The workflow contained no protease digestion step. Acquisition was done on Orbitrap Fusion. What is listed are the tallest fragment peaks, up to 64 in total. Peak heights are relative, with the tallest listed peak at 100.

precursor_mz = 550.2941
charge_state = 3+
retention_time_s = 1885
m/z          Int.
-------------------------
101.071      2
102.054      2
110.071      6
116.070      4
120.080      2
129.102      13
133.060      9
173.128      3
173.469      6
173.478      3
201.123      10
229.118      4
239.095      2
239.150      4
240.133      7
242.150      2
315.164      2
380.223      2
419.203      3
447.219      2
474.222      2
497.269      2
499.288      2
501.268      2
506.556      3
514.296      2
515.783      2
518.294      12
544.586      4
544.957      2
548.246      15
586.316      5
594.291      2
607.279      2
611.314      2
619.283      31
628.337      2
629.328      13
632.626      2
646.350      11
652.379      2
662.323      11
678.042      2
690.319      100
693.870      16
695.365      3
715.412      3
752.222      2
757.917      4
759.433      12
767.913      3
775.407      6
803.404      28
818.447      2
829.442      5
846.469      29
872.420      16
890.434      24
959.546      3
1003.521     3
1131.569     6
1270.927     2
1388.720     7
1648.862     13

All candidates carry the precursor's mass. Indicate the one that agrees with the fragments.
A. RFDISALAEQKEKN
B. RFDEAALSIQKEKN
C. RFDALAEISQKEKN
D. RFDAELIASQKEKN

RFDEAALSIQKEKN, option B. Matching b and y ions: 9 for A, 16 for B, 9 for C and 8 for D.

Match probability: 0.99
Annotation: 133.06: y1, 518.29: y4, 646.35: y5, 759.43: y6, 380.22: y6^2+, 846.47: y7, 959.55: y8, 419.20: b3, 548.25: b4, 619.28: b5, 690.32: b6, 803.40: b7, 890.43: b8, 1003.52: b9, 1131.57: b10, 1388.72: b12, 501.27: y4-NH3, 628.34: y5-H2O, 629.33: y5-NH3, 315.16: y5-NH3^2+, 829.44: y7-NH3, 872.42: b8-H2O, 662.32: a6, 775.41: a7, 1648.86: precursor, 173.13: int LS-CO, 201.12: int LS, 242.15: int IQ, 499.29: int IQKE, 514.30: int QKEK, 101.07: Q immonium, 102.05: E immonium, 120.08: F immonium